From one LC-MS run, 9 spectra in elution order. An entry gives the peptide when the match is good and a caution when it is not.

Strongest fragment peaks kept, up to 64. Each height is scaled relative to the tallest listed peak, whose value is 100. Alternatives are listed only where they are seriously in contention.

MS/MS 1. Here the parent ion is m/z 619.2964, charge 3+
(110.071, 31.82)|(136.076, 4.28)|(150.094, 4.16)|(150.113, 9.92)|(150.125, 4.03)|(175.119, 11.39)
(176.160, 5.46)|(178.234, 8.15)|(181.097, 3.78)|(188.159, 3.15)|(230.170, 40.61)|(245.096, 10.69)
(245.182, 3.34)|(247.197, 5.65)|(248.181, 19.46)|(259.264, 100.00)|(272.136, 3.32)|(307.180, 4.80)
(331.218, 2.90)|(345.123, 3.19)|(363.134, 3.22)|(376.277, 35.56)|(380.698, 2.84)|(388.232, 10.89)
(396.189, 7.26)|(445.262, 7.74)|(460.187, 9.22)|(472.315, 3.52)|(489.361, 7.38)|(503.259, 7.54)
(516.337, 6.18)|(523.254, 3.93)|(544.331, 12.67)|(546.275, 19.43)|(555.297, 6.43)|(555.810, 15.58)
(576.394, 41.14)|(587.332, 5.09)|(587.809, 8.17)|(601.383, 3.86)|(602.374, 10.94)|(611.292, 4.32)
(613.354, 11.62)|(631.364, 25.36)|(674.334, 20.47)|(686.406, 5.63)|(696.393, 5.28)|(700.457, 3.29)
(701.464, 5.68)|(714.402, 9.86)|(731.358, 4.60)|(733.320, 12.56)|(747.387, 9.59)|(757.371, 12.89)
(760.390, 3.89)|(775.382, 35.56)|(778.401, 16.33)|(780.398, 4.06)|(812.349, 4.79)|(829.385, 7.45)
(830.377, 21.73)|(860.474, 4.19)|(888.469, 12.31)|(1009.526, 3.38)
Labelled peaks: nothing assigned
Rank 1: no confident match

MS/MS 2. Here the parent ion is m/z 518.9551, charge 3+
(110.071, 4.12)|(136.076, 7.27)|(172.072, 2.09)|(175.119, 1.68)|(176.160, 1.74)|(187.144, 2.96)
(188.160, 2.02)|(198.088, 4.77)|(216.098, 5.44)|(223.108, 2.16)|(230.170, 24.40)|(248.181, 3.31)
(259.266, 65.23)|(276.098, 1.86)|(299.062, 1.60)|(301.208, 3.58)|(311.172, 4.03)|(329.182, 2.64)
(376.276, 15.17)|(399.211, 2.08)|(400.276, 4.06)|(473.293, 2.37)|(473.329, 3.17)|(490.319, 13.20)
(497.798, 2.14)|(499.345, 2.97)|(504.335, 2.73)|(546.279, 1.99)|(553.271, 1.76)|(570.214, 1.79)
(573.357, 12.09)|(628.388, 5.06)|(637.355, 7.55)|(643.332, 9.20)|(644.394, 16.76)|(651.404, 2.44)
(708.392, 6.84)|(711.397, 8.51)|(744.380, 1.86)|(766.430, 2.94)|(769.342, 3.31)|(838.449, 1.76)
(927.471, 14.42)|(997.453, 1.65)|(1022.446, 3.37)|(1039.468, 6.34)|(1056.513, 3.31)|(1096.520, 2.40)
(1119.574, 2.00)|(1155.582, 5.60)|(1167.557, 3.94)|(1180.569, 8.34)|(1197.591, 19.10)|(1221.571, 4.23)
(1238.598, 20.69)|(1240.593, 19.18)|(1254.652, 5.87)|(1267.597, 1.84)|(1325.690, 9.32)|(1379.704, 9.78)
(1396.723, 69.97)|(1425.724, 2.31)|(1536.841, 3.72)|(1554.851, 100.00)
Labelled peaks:
- 230.17: whole tag
- 301.21: b1+
- 376.28: y1+
- 400.28: b2+
- 473.29: y2-NH3+
- 490.32: y2+
- 499.35: b3+
- 628.39: b4+
- 927.47: y6+
- 1056.51: y7+
- 1155.58: y8+
- 1254.65: y9+
- 1554.85: prec+
Rank 1: (+229.16)-AVVESEQANK(+229.16) with a sodium ion in place of a proton (+21.982 Da) (unlocalised)
ID confidence: weak
Alternative assignments: none close

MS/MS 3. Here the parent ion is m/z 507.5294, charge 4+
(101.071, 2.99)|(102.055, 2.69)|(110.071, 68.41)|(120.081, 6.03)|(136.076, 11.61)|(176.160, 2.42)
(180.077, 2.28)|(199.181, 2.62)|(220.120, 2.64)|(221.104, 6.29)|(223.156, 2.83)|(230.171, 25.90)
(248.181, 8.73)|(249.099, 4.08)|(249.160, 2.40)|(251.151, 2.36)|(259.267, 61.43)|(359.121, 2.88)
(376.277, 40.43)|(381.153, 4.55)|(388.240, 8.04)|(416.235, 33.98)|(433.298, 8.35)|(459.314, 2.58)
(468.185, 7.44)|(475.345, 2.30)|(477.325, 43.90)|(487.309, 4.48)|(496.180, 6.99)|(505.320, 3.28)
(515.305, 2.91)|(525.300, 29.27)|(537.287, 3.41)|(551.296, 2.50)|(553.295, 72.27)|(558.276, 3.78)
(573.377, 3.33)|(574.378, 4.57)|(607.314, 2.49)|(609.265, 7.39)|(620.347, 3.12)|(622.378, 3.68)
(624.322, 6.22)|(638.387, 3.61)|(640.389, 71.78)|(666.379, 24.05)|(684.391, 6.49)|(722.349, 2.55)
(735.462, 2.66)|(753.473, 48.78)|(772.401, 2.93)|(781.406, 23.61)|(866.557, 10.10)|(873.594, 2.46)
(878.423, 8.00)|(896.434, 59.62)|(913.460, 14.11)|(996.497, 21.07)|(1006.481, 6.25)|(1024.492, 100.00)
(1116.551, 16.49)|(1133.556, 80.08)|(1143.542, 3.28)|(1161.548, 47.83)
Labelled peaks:
- 101.07: imm Q
- 102.06: imm E
- 110.07: imm H
- 136.08: imm Y
- 223.16: internal HI-CO
- 230.17: whole tag
- 251.15: internal HI
- 359.12: internal N(+0.98)DQ
- 376.28: y1+
- 381.15: internal DQH
- 388.24: a2+
- 416.24: b2+
- 459.31: y2-H2O+
- 477.33: y2+
- 496.18: internal N(+0.98)DQH
- 525.30: a3+
- 553.30: b3+
- 622.38: y3-H2O+
- 638.39: a4+
- 640.39: y3+
- 666.38: b4+
- 735.46: y4-H2O+
- 753.47: y4+
- 781.41: b5+
- 866.56: y5+
- 878.42: b6-H2O+
- 896.43: b6+
- 996.50: a7+
- 1006.48: b7-H2O+
- 1024.49: b7+
- 1133.56: a8+
- 1143.54: b8-H2O+
- 1161.55: b8+
Rank 1: (+229.16)-GEHIN(+0.98)DQHIIYTK(+229.16)
ID confidence: very strong
Alternative assignments: none close
PTMs: a TMT 6/10/11-plex tag on the N-terminus, deamidation on N5 and a TMT 6/10/11-plex tag on K13
Precursor error: -0.2 ppm

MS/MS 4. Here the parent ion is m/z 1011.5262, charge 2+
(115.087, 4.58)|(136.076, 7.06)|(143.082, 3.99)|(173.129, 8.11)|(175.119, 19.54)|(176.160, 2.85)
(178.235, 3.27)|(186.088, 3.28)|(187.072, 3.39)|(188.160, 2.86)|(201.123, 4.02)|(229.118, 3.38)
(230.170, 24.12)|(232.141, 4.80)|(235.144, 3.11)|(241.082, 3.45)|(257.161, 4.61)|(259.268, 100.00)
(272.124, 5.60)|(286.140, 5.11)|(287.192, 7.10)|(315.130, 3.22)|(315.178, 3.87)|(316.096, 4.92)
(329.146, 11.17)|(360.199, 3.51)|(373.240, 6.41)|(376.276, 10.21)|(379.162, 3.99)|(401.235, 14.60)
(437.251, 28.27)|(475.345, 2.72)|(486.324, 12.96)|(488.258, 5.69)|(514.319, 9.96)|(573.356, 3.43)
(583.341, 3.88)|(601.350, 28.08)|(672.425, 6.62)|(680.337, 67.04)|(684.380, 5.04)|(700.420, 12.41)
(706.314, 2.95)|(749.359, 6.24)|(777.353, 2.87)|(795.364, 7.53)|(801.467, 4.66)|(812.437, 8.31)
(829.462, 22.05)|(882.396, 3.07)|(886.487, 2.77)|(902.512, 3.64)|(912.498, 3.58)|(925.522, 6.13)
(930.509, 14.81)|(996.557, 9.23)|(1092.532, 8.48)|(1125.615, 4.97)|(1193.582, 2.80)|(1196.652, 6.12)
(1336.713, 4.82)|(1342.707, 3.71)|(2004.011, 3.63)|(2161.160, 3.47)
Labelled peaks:
- 136.08: imm Y
- 173.13: internal LS-CO
- 175.12: y1+
- 187.07: internal N(+0.98)A
- 201.12: internal LS
- 229.12: internal VE
- 230.17: whole tag
- 257.16: y2-NH3+
- 287.19: b1+
- 373.24: a2+
- 401.24: b2+
- 437.25: y3+
- 486.32: a3+
- 514.32: b3+
- 573.36: a4+
- 583.34: b4-H2O+
- 601.35: b4+
- 672.43: a5+
- 680.34: y6+
- 700.42: b5+
- 777.35: y7-H2O+
- 795.36: y7+
- 801.47: a6+
- 812.44: b6-NH3+
- 829.46: b6+
- 882.40: y8+
- 902.51: a7+
- 912.50: b7-H2O+
- 930.51: b7+
- 1092.53: y10+
- 1193.58: y11+
- 1342.71: b11+
Rank 1: (+229.16)-GNLSVETPLSN(+0.98)AGDYVR
ID confidence: very strong
Alternative assignments: none close
PTMs: a TMT 6/10/11-plex tag on the N-terminus and deamidation on N11
Precursor error: +5.4 ppm

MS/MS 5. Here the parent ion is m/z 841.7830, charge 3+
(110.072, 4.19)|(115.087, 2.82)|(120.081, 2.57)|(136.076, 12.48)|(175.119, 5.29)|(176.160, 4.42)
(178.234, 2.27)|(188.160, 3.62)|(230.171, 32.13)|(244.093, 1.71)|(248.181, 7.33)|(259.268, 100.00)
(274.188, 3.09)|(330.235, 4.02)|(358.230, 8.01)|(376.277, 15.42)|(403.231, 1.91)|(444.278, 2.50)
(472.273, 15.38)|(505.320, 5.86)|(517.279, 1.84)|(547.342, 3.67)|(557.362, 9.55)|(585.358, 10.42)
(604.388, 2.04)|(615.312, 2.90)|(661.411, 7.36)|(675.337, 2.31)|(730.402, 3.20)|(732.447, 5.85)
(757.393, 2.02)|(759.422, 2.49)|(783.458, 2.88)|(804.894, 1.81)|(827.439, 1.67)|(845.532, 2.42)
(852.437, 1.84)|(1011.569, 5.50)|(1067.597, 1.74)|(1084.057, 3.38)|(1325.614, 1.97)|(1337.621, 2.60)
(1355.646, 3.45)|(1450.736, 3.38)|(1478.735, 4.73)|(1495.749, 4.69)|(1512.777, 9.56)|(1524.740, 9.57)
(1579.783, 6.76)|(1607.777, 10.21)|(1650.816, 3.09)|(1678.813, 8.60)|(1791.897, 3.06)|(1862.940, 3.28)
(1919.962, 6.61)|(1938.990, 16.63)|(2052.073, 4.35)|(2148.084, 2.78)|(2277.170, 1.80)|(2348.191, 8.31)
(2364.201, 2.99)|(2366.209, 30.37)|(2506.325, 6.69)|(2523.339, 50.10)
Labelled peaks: nothing assigned
Rank 1: no confident match

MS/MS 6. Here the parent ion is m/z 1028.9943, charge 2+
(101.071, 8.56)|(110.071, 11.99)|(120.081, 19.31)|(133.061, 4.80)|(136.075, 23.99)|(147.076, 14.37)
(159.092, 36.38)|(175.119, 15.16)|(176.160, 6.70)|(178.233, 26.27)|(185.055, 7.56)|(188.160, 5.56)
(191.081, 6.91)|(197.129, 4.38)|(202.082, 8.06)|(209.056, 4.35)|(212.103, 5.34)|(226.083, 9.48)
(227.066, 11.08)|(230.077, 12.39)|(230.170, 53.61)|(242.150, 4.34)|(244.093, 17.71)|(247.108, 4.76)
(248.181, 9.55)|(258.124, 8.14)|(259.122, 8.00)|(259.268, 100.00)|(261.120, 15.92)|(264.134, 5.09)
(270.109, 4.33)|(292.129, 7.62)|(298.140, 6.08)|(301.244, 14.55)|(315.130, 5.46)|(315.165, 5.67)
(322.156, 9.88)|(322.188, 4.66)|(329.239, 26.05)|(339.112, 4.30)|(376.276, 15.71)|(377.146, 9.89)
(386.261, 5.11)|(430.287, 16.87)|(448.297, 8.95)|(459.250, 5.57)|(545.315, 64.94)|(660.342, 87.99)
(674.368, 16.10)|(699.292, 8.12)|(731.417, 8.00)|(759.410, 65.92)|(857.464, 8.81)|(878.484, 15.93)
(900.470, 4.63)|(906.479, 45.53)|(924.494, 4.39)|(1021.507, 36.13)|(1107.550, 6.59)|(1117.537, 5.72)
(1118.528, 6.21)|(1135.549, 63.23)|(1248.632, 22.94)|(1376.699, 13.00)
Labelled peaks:
- 101.07: imm Q
- 120.08: imm F
- 136.08: imm Y
- 147.08: y1+
- 159.09: imm W
- 202.08: internal N(+0.98)N-CO
- 230.08: internal N(+0.98)N
- 230.17: whole tag
- 242.15: internal IQ
- 244.09: y2-NH3+
- 258.12: internal WA
- 261.12: y2+
- 264.13: internal QY-CO
- 292.13: internal QY
- 301.24: a1+
- 315.13: y3-NH3+
- 329.24: b1+
- 377.15: internal FN(+0.98)N
- 430.29: b2+
- 545.32: b3+
- 660.34: b4+
- 731.42: a5+
- 759.41: b5+
- 878.48: a6+
- 906.48: b6+
- 1021.51: b7+
- 1107.55: a8+
- 1117.54: b8-H2O+
- 1118.53: b8-NH3+
- 1135.55: b8+
- 1248.63: b9+
- 1376.70: b10+
Rank 1: (+229.16)-VTN(+0.98)DVFN(+0.98)NIQYWANQ
ID confidence: strong
Alternative assignments: none close
PTMs: a TMT 6/10/11-plex tag on the N-terminus, deamidation on N3 and deamidation on N7
Precursor error: -0.0 ppm

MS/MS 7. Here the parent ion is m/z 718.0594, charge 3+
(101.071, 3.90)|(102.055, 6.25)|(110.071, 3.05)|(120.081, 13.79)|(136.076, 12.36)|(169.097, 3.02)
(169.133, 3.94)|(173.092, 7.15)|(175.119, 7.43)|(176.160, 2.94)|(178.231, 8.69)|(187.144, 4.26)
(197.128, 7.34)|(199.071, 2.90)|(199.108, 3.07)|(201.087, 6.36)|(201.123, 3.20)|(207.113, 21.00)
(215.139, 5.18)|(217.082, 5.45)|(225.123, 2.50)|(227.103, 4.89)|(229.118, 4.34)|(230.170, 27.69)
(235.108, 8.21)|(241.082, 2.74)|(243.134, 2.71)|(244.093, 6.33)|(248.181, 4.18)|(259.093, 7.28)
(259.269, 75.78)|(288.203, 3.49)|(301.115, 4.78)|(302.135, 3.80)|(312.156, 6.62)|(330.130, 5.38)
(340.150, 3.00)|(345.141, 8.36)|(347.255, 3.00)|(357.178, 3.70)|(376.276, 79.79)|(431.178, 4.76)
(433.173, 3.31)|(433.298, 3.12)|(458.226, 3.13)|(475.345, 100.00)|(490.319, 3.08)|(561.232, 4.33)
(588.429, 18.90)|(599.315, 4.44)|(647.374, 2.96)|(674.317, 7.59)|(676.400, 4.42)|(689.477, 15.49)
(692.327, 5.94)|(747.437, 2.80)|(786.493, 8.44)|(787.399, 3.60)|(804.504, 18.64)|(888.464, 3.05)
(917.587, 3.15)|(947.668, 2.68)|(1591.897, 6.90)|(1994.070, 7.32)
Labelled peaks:
- 101.07: imm Q
- 102.06: imm E
- 120.08: imm F
- 173.09: internal TA
- 187.14: internal LT-CO
- 197.13: internal LT-H2O
- 199.07: internal TD-H2O
- 201.09: internal AE
- 201.12: internal ID-CO
- 207.11: a2+
- 215.14: internal LT
- 217.08: internal TD
- 225.12: internal EI-H2O
- 229.12: internal ID
- 230.17: whole tag
- 235.11: b2+
- 241.08: internal EE-H2O
- 243.13: internal EI
- 244.09: internal DQ
- 259.09: internal EE
- 302.14: internal TAE
- 330.13: internal AEE
- 345.14: internal TDQ
- 357.18: internal DQL
- 376.28: y1+
- 431.18: internal TAEE
- 433.17: b4-H2O+
- 458.23: internal TDQL
- 475.35: y2+
- 561.23: b5-H2O+
- 588.43: y3+
- 674.32: b6-H2O+
- 689.48: y4+
- 692.33: b6+
- 786.49: y5-H2O+
- 787.40: b7-H2O+
- 804.50: y5+
- 917.59: y6+
Rank 1: SFTDQLLTAEEIDTLVK(+229.16)
ID confidence: very strong
Alternative assignments: none close
PTMs: a TMT 6/10/11-plex tag on K17
Precursor error: +2.3 ppm

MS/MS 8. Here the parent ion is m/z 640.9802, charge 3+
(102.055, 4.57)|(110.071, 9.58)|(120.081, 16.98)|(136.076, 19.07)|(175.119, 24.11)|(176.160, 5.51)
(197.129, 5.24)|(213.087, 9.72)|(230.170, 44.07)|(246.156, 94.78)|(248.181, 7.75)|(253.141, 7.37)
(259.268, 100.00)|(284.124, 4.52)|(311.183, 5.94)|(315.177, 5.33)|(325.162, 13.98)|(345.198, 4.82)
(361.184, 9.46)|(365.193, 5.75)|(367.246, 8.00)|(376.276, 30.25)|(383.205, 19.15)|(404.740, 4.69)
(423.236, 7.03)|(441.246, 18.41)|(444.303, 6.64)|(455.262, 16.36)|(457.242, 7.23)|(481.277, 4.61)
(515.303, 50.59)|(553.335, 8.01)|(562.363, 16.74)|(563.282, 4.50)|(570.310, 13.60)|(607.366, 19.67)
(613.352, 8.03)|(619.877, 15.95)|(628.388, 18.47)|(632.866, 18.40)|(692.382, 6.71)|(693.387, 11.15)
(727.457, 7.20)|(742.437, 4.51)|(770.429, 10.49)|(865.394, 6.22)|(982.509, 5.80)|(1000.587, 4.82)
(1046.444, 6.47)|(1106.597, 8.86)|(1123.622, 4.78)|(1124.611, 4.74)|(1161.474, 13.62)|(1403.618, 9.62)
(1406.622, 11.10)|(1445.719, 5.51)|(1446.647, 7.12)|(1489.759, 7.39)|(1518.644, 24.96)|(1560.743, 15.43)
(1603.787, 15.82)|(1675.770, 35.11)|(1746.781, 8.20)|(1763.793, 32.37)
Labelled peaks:
- 102.06: imm E
- 120.08: imm F
- 136.08: imm Y
- 175.12: y1+
- 230.17: whole tag
- 246.16: y2+
- 361.18: y3+
- 515.30: b3+
- 628.39: b4+
- 727.46: b5+
- 1406.62: y11+
- 1445.72: b10+
- 1560.74: b11+
- 1675.77: b12+
Rank 1: (+229.16)-IGDLVQYFEEDDAR + a sodium ion in place of a proton (+21.982 Da) (site open)
ID confidence: strong
Alternative assignments: none close

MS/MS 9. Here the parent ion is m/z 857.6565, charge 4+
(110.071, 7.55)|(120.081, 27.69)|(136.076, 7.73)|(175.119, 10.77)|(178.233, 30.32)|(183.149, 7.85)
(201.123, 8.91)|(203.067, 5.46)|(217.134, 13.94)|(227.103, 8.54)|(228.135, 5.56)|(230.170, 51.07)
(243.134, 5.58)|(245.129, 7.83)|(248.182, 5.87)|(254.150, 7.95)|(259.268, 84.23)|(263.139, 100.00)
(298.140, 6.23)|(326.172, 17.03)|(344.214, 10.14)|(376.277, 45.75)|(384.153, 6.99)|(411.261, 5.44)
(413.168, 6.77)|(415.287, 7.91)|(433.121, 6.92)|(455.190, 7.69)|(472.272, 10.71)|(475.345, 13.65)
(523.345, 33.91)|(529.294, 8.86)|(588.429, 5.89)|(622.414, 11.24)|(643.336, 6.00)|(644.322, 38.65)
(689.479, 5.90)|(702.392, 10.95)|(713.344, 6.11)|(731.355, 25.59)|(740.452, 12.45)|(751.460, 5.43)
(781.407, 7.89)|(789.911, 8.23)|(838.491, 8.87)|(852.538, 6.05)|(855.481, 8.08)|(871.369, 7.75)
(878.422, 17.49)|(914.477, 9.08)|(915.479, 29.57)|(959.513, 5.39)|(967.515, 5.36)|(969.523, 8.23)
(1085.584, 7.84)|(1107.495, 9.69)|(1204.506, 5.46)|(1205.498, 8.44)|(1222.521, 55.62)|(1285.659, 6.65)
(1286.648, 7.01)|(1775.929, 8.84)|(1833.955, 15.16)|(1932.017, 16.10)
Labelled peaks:
- 120.08: imm F
- 230.17: whole tag
- 245.13: y2-H2O+
- 263.14: y2+
- 326.17: internal PID
- 344.21: b1+
- 433.12: internal SDDD
- 472.27: b2+
- 529.29: b3+
- 644.32: b4+
- 713.34: b5-H2O+
- 731.36: b5+
- 878.42: b6+
- 1107.50: b8+
- 1204.51: b9-H2O+
- 1205.50: b9-NH3+
- 1222.52: b9+
Rank 1: (+229.16)-NQGN(+0.98)SFNDDPFANDGK(+229.16)PIDISDDDLPF as its M+1 isotope
ID confidence: strong
Alternative assignments: none close
PTMs: a TMT 6/10/11-plex tag on the N-terminus, deamidation on N4 and a TMT 6/10/11-plex tag on K16

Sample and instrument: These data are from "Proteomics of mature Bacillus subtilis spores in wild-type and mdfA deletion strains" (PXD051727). Species of origin: Bacillus subtilis PY79. Experimental condition: strain: PY79; material: mature spores; extract: high pH reversed-phase peptide fraction; fraction: 2. Peptides were produced with trypsin as the protease. Tandem mass spectra were obtained on Orbitrap Fusion.